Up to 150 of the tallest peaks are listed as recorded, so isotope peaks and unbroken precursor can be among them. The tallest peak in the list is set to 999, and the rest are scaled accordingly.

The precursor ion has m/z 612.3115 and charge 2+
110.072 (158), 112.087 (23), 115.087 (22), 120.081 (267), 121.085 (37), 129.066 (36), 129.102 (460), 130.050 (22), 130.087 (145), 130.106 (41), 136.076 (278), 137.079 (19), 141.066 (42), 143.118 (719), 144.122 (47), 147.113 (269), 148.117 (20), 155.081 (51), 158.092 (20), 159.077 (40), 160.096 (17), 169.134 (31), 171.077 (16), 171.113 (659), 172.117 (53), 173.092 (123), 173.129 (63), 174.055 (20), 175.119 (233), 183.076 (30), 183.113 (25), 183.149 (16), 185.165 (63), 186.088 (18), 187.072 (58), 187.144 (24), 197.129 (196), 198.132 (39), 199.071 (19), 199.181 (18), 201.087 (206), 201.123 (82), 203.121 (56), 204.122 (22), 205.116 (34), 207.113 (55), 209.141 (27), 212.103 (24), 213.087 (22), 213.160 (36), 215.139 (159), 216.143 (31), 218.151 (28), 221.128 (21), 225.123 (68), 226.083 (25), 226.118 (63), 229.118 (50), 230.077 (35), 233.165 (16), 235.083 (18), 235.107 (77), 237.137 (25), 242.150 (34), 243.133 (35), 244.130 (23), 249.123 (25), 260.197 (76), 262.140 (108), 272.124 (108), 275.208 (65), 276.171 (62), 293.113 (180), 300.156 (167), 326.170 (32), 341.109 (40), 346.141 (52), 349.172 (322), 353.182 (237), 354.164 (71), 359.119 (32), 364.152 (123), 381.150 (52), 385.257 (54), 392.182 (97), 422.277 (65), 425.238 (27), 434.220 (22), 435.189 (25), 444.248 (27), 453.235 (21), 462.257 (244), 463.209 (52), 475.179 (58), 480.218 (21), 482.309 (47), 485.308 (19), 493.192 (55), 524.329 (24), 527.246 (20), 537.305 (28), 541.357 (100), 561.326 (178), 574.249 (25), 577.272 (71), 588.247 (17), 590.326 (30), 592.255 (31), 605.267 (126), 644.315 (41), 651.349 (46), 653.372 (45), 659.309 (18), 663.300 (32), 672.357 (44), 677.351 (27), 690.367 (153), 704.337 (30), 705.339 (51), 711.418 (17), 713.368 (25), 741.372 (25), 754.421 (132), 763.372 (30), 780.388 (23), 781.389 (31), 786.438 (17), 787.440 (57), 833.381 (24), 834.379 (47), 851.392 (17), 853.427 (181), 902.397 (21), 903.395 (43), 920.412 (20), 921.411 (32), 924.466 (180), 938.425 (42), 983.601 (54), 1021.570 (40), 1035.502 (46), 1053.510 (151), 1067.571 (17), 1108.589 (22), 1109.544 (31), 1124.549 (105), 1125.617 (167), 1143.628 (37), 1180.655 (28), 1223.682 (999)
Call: VAEAYEVLSDK
Match confidence: 0.99
Modifications: none
Calculated monoisotopic mass: 1222.6081 Da
Explained intensity: 44%
Backbone bonds with an ion: 10 of 10
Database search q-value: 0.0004
Precursor neutral mass: 1222.608 Da
Peptide ends: one end was not made by the enzyme
Order taken from the database: none
Peak identities:
129.102: y1-H2O
130.087: y1-NH3
130.106: y1-H2O iso1
136.076: Y immonium
137.079: Y immonium iso1
143.118: a2
144.122: a2 iso1
147.113: y1
148.117: y1 iso1
171.113: b2
172.117: b2 iso1
244.130: y2-H2O
262.140: y2
272.124: AEA internal
300.156: b3
346.141: EAY-H2O internal
349.172: y3
353.182: b4-H2O
364.152: EAY internal
392.182: YEV internal
435.189: AEAY internal
444.248: y4-H2O
462.257: y4
493.192: EAYE internal
561.326: y5
663.300: b6
672.357: y6-H2O
690.367: y6
853.427: y7
924.466: y8
1035.502: y9-H2O
1053.510: y9
1124.549: y10

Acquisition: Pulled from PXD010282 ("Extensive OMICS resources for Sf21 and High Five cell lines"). Organisms in this study: Spodoptera frugiperda and Trichoplusia ni. The protease used was trypsin. Charge deconvolution was applied to those fragments whose charge was readable.